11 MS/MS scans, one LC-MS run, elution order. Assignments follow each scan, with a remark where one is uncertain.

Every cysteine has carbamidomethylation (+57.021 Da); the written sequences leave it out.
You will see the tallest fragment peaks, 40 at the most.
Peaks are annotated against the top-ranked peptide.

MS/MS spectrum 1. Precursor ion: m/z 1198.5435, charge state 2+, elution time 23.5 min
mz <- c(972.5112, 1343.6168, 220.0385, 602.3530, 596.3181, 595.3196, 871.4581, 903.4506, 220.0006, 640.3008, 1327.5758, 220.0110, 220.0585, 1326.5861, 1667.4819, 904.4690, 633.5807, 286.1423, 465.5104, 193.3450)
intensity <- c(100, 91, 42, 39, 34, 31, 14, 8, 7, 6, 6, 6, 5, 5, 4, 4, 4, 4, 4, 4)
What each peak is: none made
Match: unidentified

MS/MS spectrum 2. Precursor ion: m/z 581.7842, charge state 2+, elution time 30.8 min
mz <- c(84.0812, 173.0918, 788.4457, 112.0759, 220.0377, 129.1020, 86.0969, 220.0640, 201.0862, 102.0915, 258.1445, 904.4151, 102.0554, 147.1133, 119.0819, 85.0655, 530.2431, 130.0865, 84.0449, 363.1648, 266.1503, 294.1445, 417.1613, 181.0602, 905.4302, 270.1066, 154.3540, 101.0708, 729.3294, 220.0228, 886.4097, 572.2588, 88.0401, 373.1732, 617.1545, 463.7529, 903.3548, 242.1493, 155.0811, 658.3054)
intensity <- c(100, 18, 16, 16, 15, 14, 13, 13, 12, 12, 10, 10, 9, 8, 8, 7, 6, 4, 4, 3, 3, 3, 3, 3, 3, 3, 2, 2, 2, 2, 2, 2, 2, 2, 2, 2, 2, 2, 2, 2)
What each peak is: none made
Match: not identified

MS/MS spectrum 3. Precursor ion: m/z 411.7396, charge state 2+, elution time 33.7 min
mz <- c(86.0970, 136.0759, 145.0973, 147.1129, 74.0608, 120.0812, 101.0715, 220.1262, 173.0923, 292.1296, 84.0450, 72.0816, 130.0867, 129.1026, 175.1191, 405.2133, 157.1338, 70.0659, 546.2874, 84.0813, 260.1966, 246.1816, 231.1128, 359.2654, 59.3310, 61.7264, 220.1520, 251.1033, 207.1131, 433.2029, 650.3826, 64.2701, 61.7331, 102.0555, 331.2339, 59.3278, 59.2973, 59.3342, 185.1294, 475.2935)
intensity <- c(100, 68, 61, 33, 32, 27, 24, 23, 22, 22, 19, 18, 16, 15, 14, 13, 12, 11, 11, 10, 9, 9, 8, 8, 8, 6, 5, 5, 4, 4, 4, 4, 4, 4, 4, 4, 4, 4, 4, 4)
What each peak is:
  147.1129 y1
  246.1816 y2
  359.2654 y3
  650.3826 y5
  173.0923 b2
  129.1026 y1-H2O
  130.0867 y1-NH3
  74.0608 a1
  145.0973 a2
  292.1296 YQ internal
  405.2133 YQI internal
  72.0816 Imm-V
  84.0450 Imm-Q-NH3
  84.0813 Imm-K-NH3
  86.0970 Imm-L/I
  101.0715 Imm-Q
  136.0759 Imm-Y
Match: TAYQIVK
Probability: 0.45
Other candidates: none

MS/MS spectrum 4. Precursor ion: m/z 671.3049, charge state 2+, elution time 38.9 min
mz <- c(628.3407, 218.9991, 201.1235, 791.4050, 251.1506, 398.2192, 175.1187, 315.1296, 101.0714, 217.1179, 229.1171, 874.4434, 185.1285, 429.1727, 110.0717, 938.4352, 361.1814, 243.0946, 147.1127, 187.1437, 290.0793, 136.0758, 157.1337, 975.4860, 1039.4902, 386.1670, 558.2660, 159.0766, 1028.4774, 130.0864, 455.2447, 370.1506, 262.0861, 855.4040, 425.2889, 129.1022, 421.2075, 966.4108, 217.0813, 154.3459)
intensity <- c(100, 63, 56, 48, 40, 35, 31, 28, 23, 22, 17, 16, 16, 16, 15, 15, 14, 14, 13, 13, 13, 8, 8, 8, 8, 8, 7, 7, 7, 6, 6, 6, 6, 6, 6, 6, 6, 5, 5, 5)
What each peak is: none made
Match: no peptide assigned

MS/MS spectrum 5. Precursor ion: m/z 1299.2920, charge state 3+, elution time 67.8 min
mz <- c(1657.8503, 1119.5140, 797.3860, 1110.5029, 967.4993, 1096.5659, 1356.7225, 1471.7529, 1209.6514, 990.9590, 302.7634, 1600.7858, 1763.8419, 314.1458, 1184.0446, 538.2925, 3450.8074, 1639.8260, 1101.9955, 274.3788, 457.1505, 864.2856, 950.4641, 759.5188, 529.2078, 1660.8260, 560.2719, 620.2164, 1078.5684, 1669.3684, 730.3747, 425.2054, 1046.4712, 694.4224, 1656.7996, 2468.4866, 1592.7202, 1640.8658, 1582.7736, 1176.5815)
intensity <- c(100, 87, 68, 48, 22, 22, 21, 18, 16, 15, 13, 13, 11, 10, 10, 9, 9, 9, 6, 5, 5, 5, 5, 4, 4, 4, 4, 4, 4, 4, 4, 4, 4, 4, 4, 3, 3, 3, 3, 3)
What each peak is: none made
Match: none found

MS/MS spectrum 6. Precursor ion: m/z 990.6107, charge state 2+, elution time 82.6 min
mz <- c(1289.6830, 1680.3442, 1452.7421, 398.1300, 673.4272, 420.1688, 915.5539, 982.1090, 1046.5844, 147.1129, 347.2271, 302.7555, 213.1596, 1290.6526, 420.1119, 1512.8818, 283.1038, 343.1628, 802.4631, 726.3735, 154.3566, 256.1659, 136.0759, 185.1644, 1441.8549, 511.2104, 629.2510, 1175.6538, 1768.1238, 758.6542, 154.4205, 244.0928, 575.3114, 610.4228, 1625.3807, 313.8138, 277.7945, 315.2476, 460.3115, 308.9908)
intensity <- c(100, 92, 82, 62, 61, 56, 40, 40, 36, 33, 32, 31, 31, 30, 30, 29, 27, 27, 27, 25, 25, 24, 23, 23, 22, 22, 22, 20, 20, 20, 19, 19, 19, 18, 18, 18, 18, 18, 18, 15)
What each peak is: none made
Match: unassigned
Part of the spectrum fits: EGNDLYNEMIEGGVISLK (2+), giving y1 147.1129, y3 347.2271, y4 460.3115, y7 673.4272, y8 802.4631, y9 915.5539, y10 1046.5844, y12 1289.6830, y13 1452.7421

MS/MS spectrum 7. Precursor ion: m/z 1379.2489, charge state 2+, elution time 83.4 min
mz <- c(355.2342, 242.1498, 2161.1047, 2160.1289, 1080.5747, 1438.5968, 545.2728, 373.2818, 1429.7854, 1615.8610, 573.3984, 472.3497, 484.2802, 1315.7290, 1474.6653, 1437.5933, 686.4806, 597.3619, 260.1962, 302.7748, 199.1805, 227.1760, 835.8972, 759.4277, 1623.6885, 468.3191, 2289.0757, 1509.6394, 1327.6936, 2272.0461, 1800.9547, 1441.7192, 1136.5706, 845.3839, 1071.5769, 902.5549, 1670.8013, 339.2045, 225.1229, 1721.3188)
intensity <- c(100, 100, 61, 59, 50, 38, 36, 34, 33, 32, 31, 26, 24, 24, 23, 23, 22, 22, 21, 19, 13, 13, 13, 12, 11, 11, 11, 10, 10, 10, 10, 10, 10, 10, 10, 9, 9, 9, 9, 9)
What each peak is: none made
Match: no confident match

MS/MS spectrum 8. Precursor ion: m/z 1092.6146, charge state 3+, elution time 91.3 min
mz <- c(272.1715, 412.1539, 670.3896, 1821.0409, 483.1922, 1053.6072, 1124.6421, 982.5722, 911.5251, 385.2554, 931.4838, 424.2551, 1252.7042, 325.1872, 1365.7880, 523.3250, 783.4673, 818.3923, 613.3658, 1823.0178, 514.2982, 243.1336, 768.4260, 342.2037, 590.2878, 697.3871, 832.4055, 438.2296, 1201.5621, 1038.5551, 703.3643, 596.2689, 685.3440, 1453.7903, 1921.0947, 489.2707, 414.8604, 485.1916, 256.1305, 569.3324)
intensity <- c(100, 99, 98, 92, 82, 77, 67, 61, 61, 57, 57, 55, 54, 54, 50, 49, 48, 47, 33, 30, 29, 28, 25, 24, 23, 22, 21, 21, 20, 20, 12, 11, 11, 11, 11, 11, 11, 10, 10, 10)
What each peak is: none made
Match: unassigned

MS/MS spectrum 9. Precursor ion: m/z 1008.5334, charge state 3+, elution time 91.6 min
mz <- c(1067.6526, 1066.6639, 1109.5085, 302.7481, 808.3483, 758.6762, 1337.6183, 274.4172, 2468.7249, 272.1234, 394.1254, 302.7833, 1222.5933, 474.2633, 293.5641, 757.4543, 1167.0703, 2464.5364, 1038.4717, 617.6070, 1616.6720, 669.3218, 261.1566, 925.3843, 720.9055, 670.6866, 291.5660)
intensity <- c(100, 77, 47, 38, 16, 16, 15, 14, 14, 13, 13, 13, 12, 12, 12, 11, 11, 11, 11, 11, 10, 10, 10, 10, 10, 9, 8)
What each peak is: none made
Match: unidentified

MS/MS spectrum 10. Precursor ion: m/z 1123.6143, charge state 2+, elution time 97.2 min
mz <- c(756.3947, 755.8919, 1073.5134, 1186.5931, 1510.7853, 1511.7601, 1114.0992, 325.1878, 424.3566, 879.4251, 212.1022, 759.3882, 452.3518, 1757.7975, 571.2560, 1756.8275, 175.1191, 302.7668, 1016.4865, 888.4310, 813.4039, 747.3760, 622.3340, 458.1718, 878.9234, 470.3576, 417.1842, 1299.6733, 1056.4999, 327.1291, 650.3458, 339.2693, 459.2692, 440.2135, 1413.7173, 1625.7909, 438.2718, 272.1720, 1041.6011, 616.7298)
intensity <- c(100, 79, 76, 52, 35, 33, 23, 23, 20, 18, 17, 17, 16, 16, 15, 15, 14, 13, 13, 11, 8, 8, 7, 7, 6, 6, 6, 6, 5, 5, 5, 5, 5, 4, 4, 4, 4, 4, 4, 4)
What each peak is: none made
Match: no confident match

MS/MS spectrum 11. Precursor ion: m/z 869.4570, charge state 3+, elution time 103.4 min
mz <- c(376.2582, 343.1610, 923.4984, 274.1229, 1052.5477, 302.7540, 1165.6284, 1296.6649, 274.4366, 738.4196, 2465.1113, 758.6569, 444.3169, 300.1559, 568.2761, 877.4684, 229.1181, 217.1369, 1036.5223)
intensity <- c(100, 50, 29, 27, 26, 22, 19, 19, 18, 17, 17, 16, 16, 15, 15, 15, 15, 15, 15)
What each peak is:
  444.3169 y4
  738.4196 y6
  923.4984 y8
  1052.5477 y9
  1165.6284 y10
  1296.6649 y11
  229.1181 b2
  343.1610 b3
  300.1559 DAL internal
Match: VENVGLTAINDALMIENAMYAILK
Probability: 0.90
Other candidates: none
Elemental formula: C115H192N28O36S2 | Calculated monoisotopic mass: 2605.3495 Da | Precursor error: -0.1 ppm | Bond coverage: 8 of 23

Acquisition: The sample is from Drosophila melanogaster. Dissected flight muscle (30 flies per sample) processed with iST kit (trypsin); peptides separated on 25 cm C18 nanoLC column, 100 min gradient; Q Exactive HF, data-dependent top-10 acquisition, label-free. Recorded for this sample: material: flight muscle. Proteins were digested with trypsin. Spectra from Q Exactive HF, fragmentation method HCD.